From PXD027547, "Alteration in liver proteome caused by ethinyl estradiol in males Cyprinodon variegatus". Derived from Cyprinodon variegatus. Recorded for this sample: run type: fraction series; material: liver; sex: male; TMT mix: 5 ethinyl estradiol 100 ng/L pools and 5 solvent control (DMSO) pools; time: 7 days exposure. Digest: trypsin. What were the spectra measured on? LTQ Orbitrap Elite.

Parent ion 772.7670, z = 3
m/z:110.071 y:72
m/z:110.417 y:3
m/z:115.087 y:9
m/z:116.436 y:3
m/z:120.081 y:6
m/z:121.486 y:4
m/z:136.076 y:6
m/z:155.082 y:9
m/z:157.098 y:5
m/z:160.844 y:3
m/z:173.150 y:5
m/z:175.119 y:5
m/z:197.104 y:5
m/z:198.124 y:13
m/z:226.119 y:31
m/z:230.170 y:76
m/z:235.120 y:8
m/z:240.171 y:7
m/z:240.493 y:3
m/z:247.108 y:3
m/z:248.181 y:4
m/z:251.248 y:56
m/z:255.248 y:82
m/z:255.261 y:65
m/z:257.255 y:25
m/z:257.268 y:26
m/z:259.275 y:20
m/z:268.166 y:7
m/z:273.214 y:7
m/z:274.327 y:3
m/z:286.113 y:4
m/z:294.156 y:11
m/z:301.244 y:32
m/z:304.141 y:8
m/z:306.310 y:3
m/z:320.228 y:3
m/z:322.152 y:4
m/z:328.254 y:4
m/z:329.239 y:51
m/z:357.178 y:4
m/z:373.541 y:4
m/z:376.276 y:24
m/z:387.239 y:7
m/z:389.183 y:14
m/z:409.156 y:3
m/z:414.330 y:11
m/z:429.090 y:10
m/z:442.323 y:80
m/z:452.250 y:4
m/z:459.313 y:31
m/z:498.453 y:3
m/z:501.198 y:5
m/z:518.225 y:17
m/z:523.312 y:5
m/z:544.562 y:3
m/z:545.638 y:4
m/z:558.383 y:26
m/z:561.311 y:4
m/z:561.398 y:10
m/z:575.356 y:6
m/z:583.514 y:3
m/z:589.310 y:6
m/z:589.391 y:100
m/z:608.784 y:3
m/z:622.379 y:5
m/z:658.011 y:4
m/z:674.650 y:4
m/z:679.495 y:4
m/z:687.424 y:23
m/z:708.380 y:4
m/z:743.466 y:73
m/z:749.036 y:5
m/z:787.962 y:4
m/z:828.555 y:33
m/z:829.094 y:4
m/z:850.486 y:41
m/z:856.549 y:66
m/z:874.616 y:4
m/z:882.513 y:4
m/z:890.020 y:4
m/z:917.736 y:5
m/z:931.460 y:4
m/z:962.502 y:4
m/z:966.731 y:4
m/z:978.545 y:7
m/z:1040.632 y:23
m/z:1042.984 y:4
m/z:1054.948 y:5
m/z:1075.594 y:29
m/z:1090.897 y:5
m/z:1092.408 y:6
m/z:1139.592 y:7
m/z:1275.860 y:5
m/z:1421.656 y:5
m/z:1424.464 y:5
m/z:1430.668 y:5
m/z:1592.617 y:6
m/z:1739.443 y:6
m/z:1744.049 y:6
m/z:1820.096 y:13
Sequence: [TMT6plex]-VIFPGLPSHPQYEVM[Oxidation]K[TMT6plex] (99%)
Monoisotopic mass: 2315.2754 Da
Precursor mass error: +1.6 ppm
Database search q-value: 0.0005
Source protein: Cystathionine gamma-lyase (A0A3Q2CUV2)
Protein's organism: Cyprinodon variegatus
Measured neutral mass: 2315.279 Da
Marked peaks: 110.071 [imm(H)], 120.081 [imm(F)], 136.076 [imm(Y)], 230.170 [cleaved tag], 268.166 [PGL internal], 301.244 [a1], 304.141 [PSH-H2O internal], 322.152 [PSH internal], 329.239 [b1], 376.276 [y1], 389.183 [PQY internal], 414.330 [a2], 442.323 [b2], 452.250 [PGLPS internal], 459.313 [y2-CH4SO], 518.225 [PQYE internal], 523.312 [y2], 558.383 [y3-CH4SO], 561.398 [a3], 589.310 [PGLPSH internal], 589.391 [b3], 622.379 [y3], 687.424 [y4-CH4SO], 743.466 [b5], 828.555 [a6], 850.486 [y5-CH4SO], 856.549 [b6], 962.502 [b15-NH3 2+], 978.545 [y6-CH4SO], 1040.632 [b8], 1075.594 [y7-CH4SO], 1139.592 [y7]